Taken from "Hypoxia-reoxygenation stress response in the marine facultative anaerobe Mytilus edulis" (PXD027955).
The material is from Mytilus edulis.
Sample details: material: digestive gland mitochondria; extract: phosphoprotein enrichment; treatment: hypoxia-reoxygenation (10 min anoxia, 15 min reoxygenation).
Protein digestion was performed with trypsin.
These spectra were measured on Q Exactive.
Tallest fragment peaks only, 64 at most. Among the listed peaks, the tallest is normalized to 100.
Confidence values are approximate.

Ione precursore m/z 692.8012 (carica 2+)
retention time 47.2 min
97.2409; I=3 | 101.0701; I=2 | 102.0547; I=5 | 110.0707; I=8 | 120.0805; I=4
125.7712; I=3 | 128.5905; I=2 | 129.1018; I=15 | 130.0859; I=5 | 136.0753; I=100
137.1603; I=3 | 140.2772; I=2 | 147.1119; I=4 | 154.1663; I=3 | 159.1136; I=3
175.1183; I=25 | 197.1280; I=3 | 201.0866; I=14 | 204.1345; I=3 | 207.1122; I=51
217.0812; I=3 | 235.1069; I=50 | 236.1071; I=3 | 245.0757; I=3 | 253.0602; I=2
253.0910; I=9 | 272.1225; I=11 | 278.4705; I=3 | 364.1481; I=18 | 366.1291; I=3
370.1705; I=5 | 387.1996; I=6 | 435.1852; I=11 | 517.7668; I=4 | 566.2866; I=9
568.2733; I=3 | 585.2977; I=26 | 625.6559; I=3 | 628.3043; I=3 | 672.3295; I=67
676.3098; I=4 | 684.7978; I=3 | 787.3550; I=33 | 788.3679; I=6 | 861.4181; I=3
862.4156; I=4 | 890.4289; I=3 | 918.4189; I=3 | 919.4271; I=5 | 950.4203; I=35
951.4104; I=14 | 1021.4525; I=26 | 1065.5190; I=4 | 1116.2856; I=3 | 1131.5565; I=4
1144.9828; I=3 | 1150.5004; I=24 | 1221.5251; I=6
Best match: YAEAYDSPTPDR (confidence 99%)
Calculated mass: 1383.5943 Da; Mass error: -4.6 ppm; Share of listed intensity explained: 76%; Cleavages seen: 9 of 11; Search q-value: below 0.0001; Residues the ladder does not order: P8-T9, P10-D11
Explained peaks:
immonium E 102.0547
immonium Y 136.0753
y1 175.1183
AE internal 201.0866
a2 207.1122
b2 235.1069
AEA internal 272.1225
b3 364.1481
YDS internal 366.1291
y3-NH3 370.1705
y3 387.1996
b4 435.1852
y5-NH3 568.2733
y5 585.2977
y6 672.3295
y7 787.3550
y8 950.4203
y9 1021.4525
y10 1150.5004
y11 1221.5251